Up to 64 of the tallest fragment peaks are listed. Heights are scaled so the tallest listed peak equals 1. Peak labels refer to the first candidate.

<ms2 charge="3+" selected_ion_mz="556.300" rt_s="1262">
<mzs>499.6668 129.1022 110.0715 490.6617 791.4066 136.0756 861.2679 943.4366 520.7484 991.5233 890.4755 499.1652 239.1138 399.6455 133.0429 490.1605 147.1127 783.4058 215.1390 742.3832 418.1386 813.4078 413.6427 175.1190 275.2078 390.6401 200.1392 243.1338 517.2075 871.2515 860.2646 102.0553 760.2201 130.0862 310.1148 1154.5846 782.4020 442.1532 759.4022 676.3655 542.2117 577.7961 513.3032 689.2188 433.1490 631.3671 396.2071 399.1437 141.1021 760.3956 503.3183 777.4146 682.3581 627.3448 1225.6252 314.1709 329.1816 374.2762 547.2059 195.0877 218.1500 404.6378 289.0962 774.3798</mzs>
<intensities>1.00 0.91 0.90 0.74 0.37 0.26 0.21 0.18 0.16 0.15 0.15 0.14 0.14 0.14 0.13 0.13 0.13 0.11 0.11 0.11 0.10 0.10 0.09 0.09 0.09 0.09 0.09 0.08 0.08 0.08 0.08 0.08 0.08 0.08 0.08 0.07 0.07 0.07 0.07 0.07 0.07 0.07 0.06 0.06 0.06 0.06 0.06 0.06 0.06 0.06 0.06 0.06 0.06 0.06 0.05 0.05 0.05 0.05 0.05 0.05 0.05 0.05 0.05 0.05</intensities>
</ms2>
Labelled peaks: {"147.1127": "y_1", "275.2078": "y_2", "374.2762": "y_3", "503.3183": "y_4", "791.4066": "y_6", "396.2071": "y_6++", "890.4755": "y_7", "991.5233": "y_8", "1154.5846": "y_9", "577.7961": "y_9++", "1225.6252": "y_10", "200.1392": "b_2", "329.1816": "b_3", "513.3032": "b_5", "676.3655": "b_6", "777.4146": "b_7", "129.1022": "y_1-H2O", "130.0862": "y_1-NH3", "774.3798": "y_6-NH3", "759.4022": "b_7-H2O", "314.1709": "int(ELA)", "418.1386": "int(C(+57.02)QE)", "517.2075": "int(VC(+57.02)QE)", "102.0553": "imm. E", "133.0429": "imm. C(cam)", "136.0756": "imm. Y"}
First choice: AKELAYTVC(+57.02)QEVKK
Confidence in the match: 99%
Modified residues: carbamidomethylation on C9
Chemical formula: C73H123N19O23S
Monoisotopic mass: 1665.8760 Da
Share of listed intensity explained: 37%
Bonds covered: 11 of 13

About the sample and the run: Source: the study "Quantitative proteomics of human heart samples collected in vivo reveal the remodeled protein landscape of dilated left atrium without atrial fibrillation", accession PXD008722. The specimen is from Homo sapiens. Sample details: material: right atrium biopsy; clinical group: mitral valve regurgitation; fraction: 10. The protease here was trypsin. Instrument used: Q Exactive. Fragmentation used: HCD.